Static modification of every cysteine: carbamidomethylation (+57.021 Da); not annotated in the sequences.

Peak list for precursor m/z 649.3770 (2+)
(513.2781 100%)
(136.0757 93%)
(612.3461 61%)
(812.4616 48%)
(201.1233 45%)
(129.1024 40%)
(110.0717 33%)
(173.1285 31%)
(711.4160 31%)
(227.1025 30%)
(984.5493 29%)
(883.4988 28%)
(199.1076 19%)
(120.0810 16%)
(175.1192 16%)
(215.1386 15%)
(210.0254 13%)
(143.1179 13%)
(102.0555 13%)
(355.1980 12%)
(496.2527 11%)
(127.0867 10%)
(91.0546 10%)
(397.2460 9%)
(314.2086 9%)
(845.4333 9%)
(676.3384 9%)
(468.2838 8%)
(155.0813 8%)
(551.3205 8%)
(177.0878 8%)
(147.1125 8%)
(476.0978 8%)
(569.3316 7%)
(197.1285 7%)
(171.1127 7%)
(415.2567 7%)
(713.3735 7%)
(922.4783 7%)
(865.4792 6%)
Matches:
1. SLLTATVVPPSGR: 0.99
Matched intensity: 55%
Source protein: Filamin-A (FLNA, P21333)
Location: 1981-1993
Taxon: Homo sapiens
Observed mass: 1296.739 Da
Ions assigned: 173.1285 a2 | 175.1192 y1 | 197.1285 VP internal | 201.1233 b2 | 215.1386 LT internal | 314.2086 b3 | 397.2460 b4-H2O | 415.2567 b4 | 468.2838 b5-H2O | 496.2527 y5-NH3 | 513.2781 y5 | 569.3316 b6-H2O | 612.3461 y6 | 711.4160 y7 | 812.4616 y8 | 883.4988 y9 | 984.5493 y10

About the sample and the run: Sample from Homo sapiens. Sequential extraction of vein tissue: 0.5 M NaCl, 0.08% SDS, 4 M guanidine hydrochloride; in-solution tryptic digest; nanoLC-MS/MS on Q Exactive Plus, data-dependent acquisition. Experimental condition: material: saphenous vein tissue; clinical group: normal saphenous vein; extract: 4 M guanidine hydrochloride extract. The technique used to fragment the peptides was HCD.